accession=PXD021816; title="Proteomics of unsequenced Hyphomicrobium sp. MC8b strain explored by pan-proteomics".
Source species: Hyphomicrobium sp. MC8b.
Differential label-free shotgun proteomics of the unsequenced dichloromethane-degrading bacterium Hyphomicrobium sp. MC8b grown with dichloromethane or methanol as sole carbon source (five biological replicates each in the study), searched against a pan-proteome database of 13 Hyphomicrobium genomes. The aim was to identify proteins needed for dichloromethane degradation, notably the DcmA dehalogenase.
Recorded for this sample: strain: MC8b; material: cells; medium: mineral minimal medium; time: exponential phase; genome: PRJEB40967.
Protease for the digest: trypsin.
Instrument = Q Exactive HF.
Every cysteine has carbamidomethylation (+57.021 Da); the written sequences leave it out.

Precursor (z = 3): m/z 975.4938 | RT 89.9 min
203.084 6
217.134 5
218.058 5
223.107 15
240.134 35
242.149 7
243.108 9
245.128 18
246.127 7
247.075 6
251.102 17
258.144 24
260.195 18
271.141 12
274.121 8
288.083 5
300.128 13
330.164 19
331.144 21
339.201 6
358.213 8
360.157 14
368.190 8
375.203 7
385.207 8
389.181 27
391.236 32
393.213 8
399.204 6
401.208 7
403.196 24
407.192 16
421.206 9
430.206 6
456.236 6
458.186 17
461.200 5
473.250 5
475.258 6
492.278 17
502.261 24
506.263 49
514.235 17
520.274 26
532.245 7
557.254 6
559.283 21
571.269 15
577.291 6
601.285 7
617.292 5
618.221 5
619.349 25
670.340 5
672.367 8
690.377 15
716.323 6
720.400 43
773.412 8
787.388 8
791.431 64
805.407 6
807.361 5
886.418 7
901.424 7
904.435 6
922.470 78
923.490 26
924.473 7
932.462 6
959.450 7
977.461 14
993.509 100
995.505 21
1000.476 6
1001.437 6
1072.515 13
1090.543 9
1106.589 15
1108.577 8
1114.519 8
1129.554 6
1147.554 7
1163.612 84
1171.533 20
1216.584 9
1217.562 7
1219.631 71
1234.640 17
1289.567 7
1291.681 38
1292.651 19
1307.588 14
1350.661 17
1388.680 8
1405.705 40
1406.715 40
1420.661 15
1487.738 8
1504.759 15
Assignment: GLSYVGLDGDIGCIVNGAGLAMATLDMIK [confident, 99%]
Mods: only the fixed ones
Elemental formula: C126H210N32O41S3
Monoisotopic mass: 2923.4493 Da
Share of listed intensity explained: 72%
Bond coverage: 24 of 28
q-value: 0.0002
Observed mass: 2923.460 Da
Fragment assignments:
ion	m/z
y9+	993.509
y11+	1163.612
y8+	922.470
y7+	791.431
y4+	506.263
y6+	720.400
y14+ isotope	1406.715
y14+	1405.705
y13+	1291.681
b3-H2O+	240.134
y3+	391.236
b5+	520.274
y5+	619.349
b4-H2O+	403.196
b5-H2O+	502.261
b3+	258.144
b6-H2O+	559.283
internal IGC	331.144
internal TLD	330.164
y2+	260.195
a5+	492.278
y12+	1234.640
internal SY	251.102
internal SYVG	407.192
y15+	1504.759
b7+	690.377
internal SY-CO	223.107
y10+	1106.589
b14+	1420.661
b13+	1307.588
b10+	977.461
internal LDM	360.157
b11-H2O+	1072.515
internal NGAG	300.128
internal VNG	271.141
b4+	421.206
internal NGA	243.108
b11+	1090.543
y14-NH3+	1388.680
internal CI	274.121
internal VGLD	385.207
y15-NH3+	1487.738
a4+	393.213
b7-H2O+	672.367
b8-H2O+	787.388
y7-H2O+	773.412
b12+	1147.554
internal AGL	242.149
internal CI-CO	246.127
b10-H2O+	959.450
b13-H2O+	1289.567
b12-H2O+	1129.554
b8+	805.407
b6+	577.291
internal DM	247.075
internal AM	203.084
internal DGD	288.083
internal GC	218.058